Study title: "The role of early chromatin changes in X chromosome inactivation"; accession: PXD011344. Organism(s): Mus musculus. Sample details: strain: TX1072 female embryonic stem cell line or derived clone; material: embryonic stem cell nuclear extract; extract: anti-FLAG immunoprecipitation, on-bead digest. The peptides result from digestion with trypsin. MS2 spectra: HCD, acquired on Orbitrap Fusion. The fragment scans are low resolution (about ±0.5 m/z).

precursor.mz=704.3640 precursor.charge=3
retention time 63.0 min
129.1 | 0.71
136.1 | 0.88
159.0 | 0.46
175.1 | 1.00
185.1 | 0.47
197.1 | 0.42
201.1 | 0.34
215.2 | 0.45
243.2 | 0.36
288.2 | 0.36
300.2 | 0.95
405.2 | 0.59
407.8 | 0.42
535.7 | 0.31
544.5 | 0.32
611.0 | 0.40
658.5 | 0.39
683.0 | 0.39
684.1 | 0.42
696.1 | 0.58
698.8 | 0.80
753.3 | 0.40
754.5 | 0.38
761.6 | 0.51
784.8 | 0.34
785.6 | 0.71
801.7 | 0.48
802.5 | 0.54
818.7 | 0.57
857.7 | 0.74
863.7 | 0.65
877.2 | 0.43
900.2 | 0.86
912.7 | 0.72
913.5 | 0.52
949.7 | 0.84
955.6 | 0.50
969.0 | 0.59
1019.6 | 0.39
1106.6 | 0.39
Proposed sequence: GRVYNYMNAVERDLAALR
Probability correct: 99%
Runners-up: none
Modifications: none | Formula: C91H147N29O27S | Explained intensity: 38% | Bond coverage: 11 of 17 | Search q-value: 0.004 | Source protein: Cytospin-A (Specc1l, Q2KN98) | Location: 806-823 | Taxon: Mus musculus | Neutral mass: 2110.070 Da | Order not shown by the fragments: G1-R2, M7-A9, V10-R12, L14-A15
Ions assigned:
  136.1 imm. Y
  175.1 y1
  288.2 y2
  535.7 b9++
  658.5 y6
  753.3 b6
  761.6 y13++
  784.8 b13++
  818.7 y14++
  877.2 b15++
  900.2 y15++
  912.7 b16++
  949.7 y16++
  969.0 b17++